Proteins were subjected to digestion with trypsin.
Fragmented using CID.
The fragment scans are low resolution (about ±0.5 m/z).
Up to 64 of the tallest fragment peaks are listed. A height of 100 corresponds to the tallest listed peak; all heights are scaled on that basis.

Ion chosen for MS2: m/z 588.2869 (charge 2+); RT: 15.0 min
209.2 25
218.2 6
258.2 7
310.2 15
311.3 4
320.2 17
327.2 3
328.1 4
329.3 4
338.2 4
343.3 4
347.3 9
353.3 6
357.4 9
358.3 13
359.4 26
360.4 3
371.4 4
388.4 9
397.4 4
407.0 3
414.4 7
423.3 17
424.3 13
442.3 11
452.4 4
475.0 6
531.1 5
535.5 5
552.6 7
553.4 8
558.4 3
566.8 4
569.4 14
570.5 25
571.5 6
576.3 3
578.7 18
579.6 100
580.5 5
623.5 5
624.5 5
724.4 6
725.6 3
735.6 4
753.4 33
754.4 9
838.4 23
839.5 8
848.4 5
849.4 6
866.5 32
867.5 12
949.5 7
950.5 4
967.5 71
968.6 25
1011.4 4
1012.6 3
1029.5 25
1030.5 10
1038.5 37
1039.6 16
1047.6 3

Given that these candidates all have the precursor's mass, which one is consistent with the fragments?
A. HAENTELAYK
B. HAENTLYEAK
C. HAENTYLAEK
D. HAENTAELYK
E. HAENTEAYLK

Final answer: D, HAENTAELYK.

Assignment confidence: 99%
Peak annotations: 209.2 b2+, 310.2 y2+ or a3+, 320.2 b3-H2O+, 338.2 b3+, 423.3 y3+, 553.4 b5+, 579.6 p-H2O++, 623.5 y5+, 624.5 b6+, 724.4 y6+, 753.4 b7+, 754.4 b7+ iso1, 838.4 y7+, 839.5 y7+ iso1, 848.4 b8-H2O+, 849.4 b8-NH3+, 866.5 b8+, 867.5 b8+ iso1, 949.5 y8-H2O+, 967.5 y8+, 968.6 y8+ iso1, 1029.5 b9+, 1030.5 b9+ iso1, 1038.5 y9+, 1039.6 y9+ iso1